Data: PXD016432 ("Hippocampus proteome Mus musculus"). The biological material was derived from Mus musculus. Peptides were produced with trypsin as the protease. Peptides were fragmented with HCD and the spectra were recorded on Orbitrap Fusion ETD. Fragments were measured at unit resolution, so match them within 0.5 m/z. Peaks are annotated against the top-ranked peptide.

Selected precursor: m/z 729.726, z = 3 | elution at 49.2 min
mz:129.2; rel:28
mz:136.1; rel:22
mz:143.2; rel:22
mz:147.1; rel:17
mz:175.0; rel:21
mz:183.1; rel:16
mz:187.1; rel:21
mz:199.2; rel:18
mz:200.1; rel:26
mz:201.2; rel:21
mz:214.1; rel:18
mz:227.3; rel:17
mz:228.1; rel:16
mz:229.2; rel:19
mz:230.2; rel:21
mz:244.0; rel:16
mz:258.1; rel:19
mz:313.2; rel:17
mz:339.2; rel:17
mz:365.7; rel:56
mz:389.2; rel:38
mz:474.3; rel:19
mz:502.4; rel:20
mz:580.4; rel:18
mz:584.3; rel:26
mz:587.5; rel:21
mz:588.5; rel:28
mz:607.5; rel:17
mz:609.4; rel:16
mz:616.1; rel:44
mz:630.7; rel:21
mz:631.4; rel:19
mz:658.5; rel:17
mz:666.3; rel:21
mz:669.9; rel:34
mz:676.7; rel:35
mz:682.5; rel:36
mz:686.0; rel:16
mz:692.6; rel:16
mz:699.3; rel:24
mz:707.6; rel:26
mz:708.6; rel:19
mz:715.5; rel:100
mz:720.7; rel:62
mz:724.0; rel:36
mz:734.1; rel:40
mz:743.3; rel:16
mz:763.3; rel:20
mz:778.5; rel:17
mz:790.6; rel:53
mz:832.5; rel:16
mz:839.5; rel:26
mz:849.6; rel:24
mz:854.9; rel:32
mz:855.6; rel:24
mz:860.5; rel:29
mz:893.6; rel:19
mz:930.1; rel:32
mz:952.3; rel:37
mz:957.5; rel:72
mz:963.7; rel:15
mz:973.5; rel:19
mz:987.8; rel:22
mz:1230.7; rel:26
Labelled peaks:
mz,ion
175.0,y1 +R
365.7,y6++
669.9,y12++
734.1,y13++ +Q
790.6,y14++ +L
854.9,y15++ +E
616.1,y16+++ +H
952.3,y17++ +G
987.8,y18++ +A
682.5,y19+++ +A
143.2,b1 +[+43.0058]-V
214.1,b2 +A
849.6,b8
963.7,b18++
584.3,y5-H2O
720.7,b14-H2O++
724.0,p-H2O+++
Top candidate: [+43.0058]-VAAGHELQPLAIVDQRPSSR
How sure: moderate